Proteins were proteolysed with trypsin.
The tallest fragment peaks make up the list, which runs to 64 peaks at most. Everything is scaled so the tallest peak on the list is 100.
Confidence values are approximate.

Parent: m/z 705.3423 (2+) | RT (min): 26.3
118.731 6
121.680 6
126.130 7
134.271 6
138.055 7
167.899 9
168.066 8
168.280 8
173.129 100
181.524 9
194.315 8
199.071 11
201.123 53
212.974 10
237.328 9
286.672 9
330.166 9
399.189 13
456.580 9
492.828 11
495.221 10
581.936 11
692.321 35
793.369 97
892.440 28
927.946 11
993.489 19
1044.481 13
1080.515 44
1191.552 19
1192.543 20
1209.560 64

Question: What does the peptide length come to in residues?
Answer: 13 residues long.

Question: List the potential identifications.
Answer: TVESTVTSTNENK
Confidence in the match: secure

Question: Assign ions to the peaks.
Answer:
  173.129 a2
  201.123 b2
  330.166 b3
  399.189 b4-H2O
  692.321 y6
  793.369 y7
  892.440 y8
  993.489 y9
  1080.515 y10
  1191.552 y11-H2O
  1192.543 y11-NH3
  1209.560 y11

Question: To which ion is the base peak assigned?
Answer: For m/z 173.129, the assignment is a2: the first 2 residues (TV), charge 1+, minus CO.

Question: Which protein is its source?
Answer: Plasmin and fibronectin-binding protein A (pfbA, Q8CYC9), residues 119 to 131.

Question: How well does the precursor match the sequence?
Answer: We calculate m/z 705.3414, so the error is +1.3 ppm.

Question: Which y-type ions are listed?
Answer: y6, y7, y8, y9, y10 and y11.